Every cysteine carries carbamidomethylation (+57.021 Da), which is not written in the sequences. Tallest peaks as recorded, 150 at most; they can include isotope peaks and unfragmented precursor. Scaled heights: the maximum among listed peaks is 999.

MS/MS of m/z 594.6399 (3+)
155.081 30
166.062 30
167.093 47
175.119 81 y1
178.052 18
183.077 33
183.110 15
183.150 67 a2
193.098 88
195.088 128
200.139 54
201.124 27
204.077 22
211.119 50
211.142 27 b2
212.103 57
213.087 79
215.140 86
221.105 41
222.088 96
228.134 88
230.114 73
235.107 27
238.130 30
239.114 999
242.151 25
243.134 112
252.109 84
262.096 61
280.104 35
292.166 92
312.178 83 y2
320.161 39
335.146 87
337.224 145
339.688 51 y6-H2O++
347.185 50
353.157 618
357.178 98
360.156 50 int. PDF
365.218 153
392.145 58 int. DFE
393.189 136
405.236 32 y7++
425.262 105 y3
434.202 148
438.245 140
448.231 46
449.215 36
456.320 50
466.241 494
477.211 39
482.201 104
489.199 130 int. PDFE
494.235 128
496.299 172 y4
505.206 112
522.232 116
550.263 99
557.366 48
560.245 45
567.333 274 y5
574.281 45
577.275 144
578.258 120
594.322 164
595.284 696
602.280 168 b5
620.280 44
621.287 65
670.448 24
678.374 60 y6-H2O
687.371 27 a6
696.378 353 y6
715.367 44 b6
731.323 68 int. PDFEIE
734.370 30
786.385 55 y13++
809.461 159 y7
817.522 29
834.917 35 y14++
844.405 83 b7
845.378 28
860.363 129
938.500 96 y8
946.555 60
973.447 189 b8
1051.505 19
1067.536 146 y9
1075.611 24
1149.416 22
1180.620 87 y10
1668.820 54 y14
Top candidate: LPDFEIEELEAALHR
Chance of being right: 99%
Mods: none
Elemental formula: C80H124N20O26
Calculated mass: 1780.8996 Da
Explained intensity: 28%
Backbone bonds with an ion: 12 of 14
From protein: Chromatin remodeling regulator CECR2 (Cecr2, E9Q2Z1)
Protein positions: 36-50

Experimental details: Sample from Mus musculus. Experimental condition: strain: EGFP-SSC cell line; material: spermatogonial stem cell lysate; treatment: H3S10ph peptide bait; time: 48 h differentiation co-culture; extract: biotin-streptavidin peptide pull-down, on-bead digest. The peptides come from proteins digested with trypsin. Recorded on Orbitrap Fusion Lumos. These are deconvoluted peaks, so an ion of higher charge, the precursor included, can appear at its 1+ m/z.